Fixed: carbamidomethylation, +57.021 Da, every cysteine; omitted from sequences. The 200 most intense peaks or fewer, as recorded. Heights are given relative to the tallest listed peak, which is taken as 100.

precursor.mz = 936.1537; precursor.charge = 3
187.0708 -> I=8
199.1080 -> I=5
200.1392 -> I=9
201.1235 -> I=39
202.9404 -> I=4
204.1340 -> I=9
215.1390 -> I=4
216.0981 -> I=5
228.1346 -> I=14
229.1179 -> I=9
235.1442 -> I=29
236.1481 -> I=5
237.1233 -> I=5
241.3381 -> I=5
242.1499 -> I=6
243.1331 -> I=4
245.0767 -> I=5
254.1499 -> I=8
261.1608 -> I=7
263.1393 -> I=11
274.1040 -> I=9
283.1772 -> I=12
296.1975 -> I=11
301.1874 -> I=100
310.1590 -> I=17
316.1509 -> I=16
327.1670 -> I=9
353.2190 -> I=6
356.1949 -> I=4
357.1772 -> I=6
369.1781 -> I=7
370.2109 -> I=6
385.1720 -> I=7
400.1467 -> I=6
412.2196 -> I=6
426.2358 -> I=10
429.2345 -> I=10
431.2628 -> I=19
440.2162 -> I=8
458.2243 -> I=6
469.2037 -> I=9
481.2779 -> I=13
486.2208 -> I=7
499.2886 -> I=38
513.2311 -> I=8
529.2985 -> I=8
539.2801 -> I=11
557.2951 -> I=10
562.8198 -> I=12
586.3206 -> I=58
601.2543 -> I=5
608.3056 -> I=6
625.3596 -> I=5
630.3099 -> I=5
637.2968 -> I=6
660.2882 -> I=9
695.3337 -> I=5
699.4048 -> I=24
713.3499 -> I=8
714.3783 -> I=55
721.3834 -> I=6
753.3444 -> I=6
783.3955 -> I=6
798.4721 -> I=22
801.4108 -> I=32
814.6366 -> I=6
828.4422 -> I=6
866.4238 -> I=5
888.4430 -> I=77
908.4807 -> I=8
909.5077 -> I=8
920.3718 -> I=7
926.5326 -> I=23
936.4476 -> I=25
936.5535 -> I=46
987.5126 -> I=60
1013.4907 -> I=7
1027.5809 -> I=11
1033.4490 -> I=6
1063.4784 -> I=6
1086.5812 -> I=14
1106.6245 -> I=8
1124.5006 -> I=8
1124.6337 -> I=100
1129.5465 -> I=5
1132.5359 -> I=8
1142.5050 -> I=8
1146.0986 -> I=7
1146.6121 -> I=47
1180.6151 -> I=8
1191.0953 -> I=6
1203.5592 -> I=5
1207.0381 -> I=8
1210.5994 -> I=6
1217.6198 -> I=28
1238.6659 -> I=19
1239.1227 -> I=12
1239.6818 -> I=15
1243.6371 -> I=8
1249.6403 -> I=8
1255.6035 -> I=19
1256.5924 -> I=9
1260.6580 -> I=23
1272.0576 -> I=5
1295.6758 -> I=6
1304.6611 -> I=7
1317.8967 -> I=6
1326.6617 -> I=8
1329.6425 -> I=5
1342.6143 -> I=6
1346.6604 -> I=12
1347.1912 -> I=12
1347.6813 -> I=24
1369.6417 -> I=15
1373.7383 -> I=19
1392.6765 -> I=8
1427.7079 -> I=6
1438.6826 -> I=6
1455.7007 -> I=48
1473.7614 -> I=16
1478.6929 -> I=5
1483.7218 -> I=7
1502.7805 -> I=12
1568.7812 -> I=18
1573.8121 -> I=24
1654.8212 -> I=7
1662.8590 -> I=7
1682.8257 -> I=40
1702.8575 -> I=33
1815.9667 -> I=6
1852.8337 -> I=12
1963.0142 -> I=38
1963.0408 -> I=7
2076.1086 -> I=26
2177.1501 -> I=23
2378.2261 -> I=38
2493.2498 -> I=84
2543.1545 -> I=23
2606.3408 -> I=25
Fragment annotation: y2 +GK 204.1340; y3 +P 301.1874; y5 +PT 499.2886; y6 +S 586.3206; y7 +I 699.4048; y8 +V 798.4721; y9 +Q 926.5326; y10 +T 1027.5809; y11 +P 1124.6337; y11++ 562.8198; y12 +N 1238.6659; y14 +E[Cation:Na]L 1502.7805; y15 +A 1573.8121; y16 +E 1702.8575; y17++ +L 908.4807; y18 +F 1963.0142; y19 +I 2076.1086; y20 +T 2177.1501; y21++ +N 1146.0986; y22 +S 2378.2261; y23 +D 2493.2498; y24 +I 2606.3408; y25++ +S 1347.1912; b2 +LS 201.1235; b4 +ID 429.2345; b6 +SN 630.3099; b13 1455.7007; b14 +L 1568.7812; b15 +N 1682.8257; y3-H2O 283.1772; y5-H2O 481.2779; y9-NH3 909.5077; y11-H2O 1106.6245; y22-H2O++ 1180.6151; b3-H2O 296.1975; b7-H2O 713.3499; b10-H2O 1086.5812; b13-NH3 1438.6826; a13 1427.7079; a15 1654.8212; int PT 199.1080; int LN-CO 200.1392; int TI 215.1390; int NT 216.0981; int LN 228.1346; int ID 229.1179; int LE 243.1331; int IF 261.1608; int SID 316.1509; int PTQ 327.1670; int LNPT 426.2358; y25++ M+1 1347.6813
Shortlist:
  LSIDSNTIFLEAELNPTQVISPTPGK with a sodium ion in place of a proton (+21.982 Da); the site is not settled | 90%
Protein match: Acetyl-CoA carboxylase, mitochondrial (HFA1, P32874)

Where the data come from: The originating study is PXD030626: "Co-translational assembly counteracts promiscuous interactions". Organism(s): Saccharomyces cerevisiae. Sample conditions: material: affinity pull-down eluate. enzyme=trypsin. Run on Orbitrap Fusion Lumos. Charge deconvolution was applied to those fragments whose charge was readable.